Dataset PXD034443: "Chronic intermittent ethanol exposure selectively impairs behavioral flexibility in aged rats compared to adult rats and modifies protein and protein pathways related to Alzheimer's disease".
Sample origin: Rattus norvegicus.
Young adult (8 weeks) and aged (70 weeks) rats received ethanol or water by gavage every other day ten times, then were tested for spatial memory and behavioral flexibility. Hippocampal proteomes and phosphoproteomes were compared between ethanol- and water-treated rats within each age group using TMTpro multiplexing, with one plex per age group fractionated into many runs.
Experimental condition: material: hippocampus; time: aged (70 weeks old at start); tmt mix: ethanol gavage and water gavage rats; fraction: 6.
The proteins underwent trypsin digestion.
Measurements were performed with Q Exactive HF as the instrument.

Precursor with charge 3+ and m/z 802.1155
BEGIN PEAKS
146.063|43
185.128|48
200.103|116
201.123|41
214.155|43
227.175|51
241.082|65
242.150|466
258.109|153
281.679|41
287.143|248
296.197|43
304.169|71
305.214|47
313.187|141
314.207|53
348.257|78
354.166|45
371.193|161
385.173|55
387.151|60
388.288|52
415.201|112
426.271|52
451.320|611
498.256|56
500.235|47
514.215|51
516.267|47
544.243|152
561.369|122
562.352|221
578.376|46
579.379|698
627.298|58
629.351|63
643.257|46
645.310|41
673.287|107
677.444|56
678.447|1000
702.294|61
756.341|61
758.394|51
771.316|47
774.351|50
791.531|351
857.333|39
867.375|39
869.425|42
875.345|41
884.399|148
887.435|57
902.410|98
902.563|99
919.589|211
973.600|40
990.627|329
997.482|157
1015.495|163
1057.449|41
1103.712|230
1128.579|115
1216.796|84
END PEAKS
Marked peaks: 451.320 is y1 | 579.379 is y2 | 678.447 is y3 | 791.531 is y4 | 919.589 is y5 | 990.627 is y6 | 1103.712 is y7 | 1216.796 is y8 | 287.143 is b2 | 415.201 is b3 | 544.243 is b4 | 673.287 is b5 | 875.345 is b7 | 561.369 is y2-H2O | 562.352 is y2-NH3 | 281.679 is y2-NH3²⁺ | 902.563 is y5-NH3 | 973.600 is y6-NH3 | 857.333 is b7-H2O | 1057.449 is b9-H2O | 146.063 is a1 | 185.128 is internal-IA | 200.103 is internal-AQ | 201.123 is internal-LS | 214.155 is internal-LQ-CO | 227.175 is internal-LI | 242.150 is internal-LQ | 258.109 is internal-QE | 296.197 is internal-LSL-H2O | 313.187 is internal-IAQ | 314.207 is internal-LSL | 371.193 is internal-LQE | 387.151 is internal-QEE | 426.271 is internal-IIAQ | 500.235 is internal-LQEE | 305.214 is tag ion
Best match: [+42.0106]-MLQEESDLSLIIAQIVQK[+304.2071]
How sure: confident, 99%
Modified residues: acetylation on the N-terminus and a TMTpro tag on K18 | Chemical formula: C100[13C]7H183N23[15N]2O34S | Monoisotopic mass: 2403.3256 Da | Mass error: -0.4 ppm | Cleavages seen: 13 of 17 | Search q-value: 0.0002 | Taxon: Rattus norvegicus | Order not fixed by the main ion series: M1-L2, S6-D7, L8-L10